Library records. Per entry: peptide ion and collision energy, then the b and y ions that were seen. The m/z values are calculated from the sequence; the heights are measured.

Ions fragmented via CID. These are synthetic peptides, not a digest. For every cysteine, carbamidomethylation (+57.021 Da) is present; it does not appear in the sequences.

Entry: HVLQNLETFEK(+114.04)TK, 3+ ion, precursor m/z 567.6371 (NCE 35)
175.613 3 b(3)++
237.135 5 b(2)
239.642 4 b(4)++
248.160 4 y(2)
296.664 10 b(5)++
310.174 1 y(4)++
350.219 7 b(3)
353.206 13 b(6)++
383.708 9 y(5)++
417.727 8 b(7)++
434.232 23 y(6)++
468.251 23 b(8)++
478.277 24 b(4)
490.298 23 y(3)
498.753 7 y(7)++
541.785 19 b(9)++
555.295 100 y(8)++
592.320 51 b(5)
606.306 4 b(10)++
612.317 3 y(9)++
619.341 30 y(4)
676.346 3 y(10)++
705.404 24 b(6)
727.375 10 b(11)++
732.888 10 y(11)++
766.409 28 y(5)
777.899 10 b(12)++
782.422 4 y(12)++
834.447 20 b(7)
867.457 41 y(6)
935.495 10 b(8)
996.500 17 y(7)
1082.563 2 b(9)
1211.605 2 b(10)

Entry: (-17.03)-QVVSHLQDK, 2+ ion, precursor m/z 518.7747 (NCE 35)
211.108 1 b(2)
262.140 24 y(2)
310.176 14 b(3)
320.674 27 y(5)++
324.179 2 b(6)++
364.190 100 y(6)++
390.198 26 y(3)
397.208 12 b(4)
413.725 64 y(7)++
463.259 1 y(8)++
503.282 89 y(4)
534.267 39 b(5)
640.341 64 y(5)
647.351 39 b(6)
727.373 94 y(6)
775.410 41 b(7)
826.442 8 y(7)
890.437 47 b(8)

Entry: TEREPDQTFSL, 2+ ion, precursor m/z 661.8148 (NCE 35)
219.134 38 y(2)
231.098 5 b(2)
366.202 15 y(3)
387.199 17 b(3)
428.693 1 b(7)++
467.250 18 y(4)
479.217 15 b(8)++
516.241 32 b(4)
546.770 9 y(9)++
552.751 85 b(9)++
595.309 15 y(5)
596.267 100 b(10)++
613.294 4 b(5)
728.321 19 b(6)
807.388 21 y(7)
856.380 40 b(7)
936.431 9 y(8)
957.427 49 b(8)
1092.532 14 y(9)
1104.496 96 b(9)
1191.528 3 b(10)

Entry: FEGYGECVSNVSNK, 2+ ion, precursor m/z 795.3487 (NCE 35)
277.118 17 b(2)
334.140 17 b(3)
348.188 38 y(3)
447.256 12 y(4)
454.219 8 y(8)++
497.203 8 b(4)
518.740 12 y(9)++
547.251 4 y(10)++
554.225 4 b(5)
561.299 25 y(5)
628.782 12 y(11)++
648.331 100 y(6)
657.293 67 y(12)++
683.267 8 b(6)
721.814 12 y(13)++
747.400 42 y(7)
843.298 12 b(7)
907.430 58 y(8)
942.366 29 b(8)
1029.398 12 b(9)
1036.473 17 y(9)
1093.494 83 y(10)
1143.441 12 b(10)
1242.510 38 b(11)
1256.558 12 y(11)
1313.579 29 y(12)
1329.542 8 b(12)
1442.622 8 y(13)
1443.584 8 b(13)

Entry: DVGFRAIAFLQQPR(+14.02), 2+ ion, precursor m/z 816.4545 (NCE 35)
286.187 1 y(2)
542.305 1 y(4)
575.294 2 b(5)
607.362 1 y(10)++
655.389 6 y(5)
680.896 14 y(11)++
709.407 3 y(12)++
759.415 100 b(7)
802.457 4 y(6)
830.452 1 b(8)
873.494 7 y(7)
977.520 3 b(9)
986.578 4 y(8)
1057.615 6 y(9)
1090.604 3 b(10)
1218.663 3 b(11)
1346.722 6 b(12)
1443.774 1 b(13)

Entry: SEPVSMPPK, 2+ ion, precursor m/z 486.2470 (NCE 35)
217.082 14 b(2)
244.166 1 y(2)
341.218 5 y(3)
378.210 100 y(7)++
413.203 2 b(4)
559.291 4 y(5)
631.276 3 b(6)
728.328 1 b(7)
755.412 38 y(7)

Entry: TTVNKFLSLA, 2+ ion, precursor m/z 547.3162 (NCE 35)
203.139 25 y(2)
290.171 16 y(3)
302.171 3 b(3)
402.734 2 b(7)++
403.255 7 y(4)
416.214 12 b(4)
446.269 19 y(8)++
496.792 4 y(9)++
502.792 89 b(9)++
678.419 7 y(6)
691.377 8 b(6)
792.461 31 y(7)
804.461 51 b(7)
891.530 100 y(8)
1004.578 2 b(9)

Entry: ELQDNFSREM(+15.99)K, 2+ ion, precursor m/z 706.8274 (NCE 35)
294.148 6 y(2)
423.191 2 y(3)
464.221 7 y(7)++
486.219 4 b(4)
521.735 2 y(8)++
560.257 2 b(9)++
579.292 3 y(4)
585.764 10 y(9)++
633.775 1 b(10)++
642.306 11 y(10)++
666.324 100 y(5)
813.392 6 y(6)
927.435 21 y(7)
990.464 5 b(8)
1042.462 9 y(8)
1119.506 17 b(9)
1170.521 3 y(9)
1266.542 5 b(10)

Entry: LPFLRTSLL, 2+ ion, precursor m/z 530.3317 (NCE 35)
211.144 4 b(2)
245.186 5 y(2)
358.213 4 b(3)
408.242 9 b(7)++
425.263 6 y(7)++
433.266 2 y(4)
464.784 15 b(8)++
471.297 2 b(4)
473.790 100 y(8)++
589.367 8 y(5)
627.398 4 b(5)
702.451 11 y(6)
728.445 1 b(6)
815.477 11 b(7)
849.519 25 y(7)
928.561 7 b(8)
946.572 7 y(8)

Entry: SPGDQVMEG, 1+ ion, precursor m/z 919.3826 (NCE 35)
336.122 2 y(3)
357.140 8 b(4)
435.191 2 y(4)
485.199 13 b(5)
563.249 9 y(5)
584.267 49 b(6)
678.276 2 y(6)
715.308 54 b(7)
735.298 2 y(7)
832.351 13 y(8)
844.351 100 b(8)

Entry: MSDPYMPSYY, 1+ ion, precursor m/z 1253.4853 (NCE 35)
431.159 1 b(4)
432.177 1 y(3)
529.229 86 y(4)
594.223 6 b(5)
660.270 22 y(5)
725.263 89 b(6)
822.316 4 b(7)
909.348 11 b(8)
920.386 41 y(7)
1035.413 10 y(8)
1072.411 100 b(9)

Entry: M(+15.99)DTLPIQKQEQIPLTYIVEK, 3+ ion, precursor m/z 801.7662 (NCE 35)
263.070 7 b(2)
364.117 4 b(3)
375.224 1 y(3)
433.255 2 y(7)++
472.250 3 b(8)++
477.201 9 b(4)
481.781 20 y(8)++
488.308 1 y(4)
536.279 2 b(9)++
538.324 2 y(9)++
574.254 2 b(5)
600.800 8 b(10)++
602.353 3 y(10)++
651.371 5 y(5)
664.829 12 b(11)++
666.874 6 y(11)++
687.338 6 b(6)
721.371 67 b(12)++
730.903 3 y(12)++
752.419 8 y(6)
769.898 9 b(13)++
794.951 7 y(13)++
815.397 5 b(7)
826.440 3 b(14)++
858.980 3 y(14)++
865.503 3 y(7)
915.522 3 y(15)++
943.492 2 b(8)
958.495 4 b(16)++
962.556 100 y(8)
964.049 96 y(16)++
1020.591 14 y(17)++
1064.572 5 b(18)++
1071.550 12 b(9)
1075.640 10 y(9)
1129.093 5 b(19)++
1203.698 6 y(10)
1328.651 1 b(11)
1332.741 3 y(11)
1441.736 3 b(12)

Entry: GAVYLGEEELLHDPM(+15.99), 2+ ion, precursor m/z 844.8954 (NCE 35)
263.106 39 y(2)
378.133 39 y(3)
391.198 7 b(4)
504.282 21 b(5)
515.192 85 y(4)
561.303 6 b(6)
564.747 2 y(9)++
593.258 1 y(10)++
628.276 44 y(5)
649.800 5 y(11)++
656.333 2 b(12)++
690.346 11 b(7)
713.846 4 b(13)++
731.332 48 y(12)++
741.360 38 y(6)
762.372 12 b(14)++
780.866 11 y(13)++
816.385 28 y(14)++
819.388 14 b(8)
870.403 22 y(7)
948.431 29 b(9)
999.445 26 y(8)
1061.515 47 b(10)
1128.488 17 y(9)
1174.599 97 b(11)
1185.509 100 y(10)
1298.593 25 y(11)
1311.658 83 b(12)
1426.685 85 b(13)
1461.657 5 y(12)
1523.738 3 b(14)